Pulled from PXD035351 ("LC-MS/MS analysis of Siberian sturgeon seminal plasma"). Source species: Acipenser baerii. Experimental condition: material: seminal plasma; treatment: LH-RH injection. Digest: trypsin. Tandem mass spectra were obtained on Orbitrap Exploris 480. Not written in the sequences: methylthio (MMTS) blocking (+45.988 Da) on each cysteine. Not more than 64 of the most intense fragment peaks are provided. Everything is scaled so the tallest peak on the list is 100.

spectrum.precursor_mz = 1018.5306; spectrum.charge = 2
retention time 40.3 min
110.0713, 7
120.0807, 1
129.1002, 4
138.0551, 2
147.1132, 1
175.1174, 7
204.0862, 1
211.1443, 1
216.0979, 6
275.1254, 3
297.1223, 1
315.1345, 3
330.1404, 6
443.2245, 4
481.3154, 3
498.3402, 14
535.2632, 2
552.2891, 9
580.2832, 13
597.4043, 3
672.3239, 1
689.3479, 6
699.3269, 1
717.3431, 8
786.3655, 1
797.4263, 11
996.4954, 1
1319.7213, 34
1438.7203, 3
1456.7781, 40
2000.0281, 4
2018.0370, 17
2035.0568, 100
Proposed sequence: SQNLHHSTYEELVPLIR
Estimated confidence: 0.99
Theoretical neutral mass: 2035.0487 Da
Precursor mass error: -1.0 ppm
Cleavages seen: 8 of 16
Observed mass: 2035.047 Da
Peptide ends: one end was not made by the enzyme
Stretches of unproven order: S1-Q2, S7-L12, P14-I16
Peak identities:
* 110.07 = H immonium
* 175.12 = y1
* 211.14 = internal PL
* 216.10 = b2
* 275.13 = internal HH
* 330.14 = b3
* 443.22 = b4
* 481.32 = y4-NH3
* 498.34 = y4
* 552.29 = a5
* 580.28 = b5
* 597.40 = y5
* 689.35 = a6
* 699.33 = b6-H2O
* 717.34 = b6
* 786.37 = b7-H2O
* 797.43 = y13++
* 1319.72 = y11
* 1456.78 = y12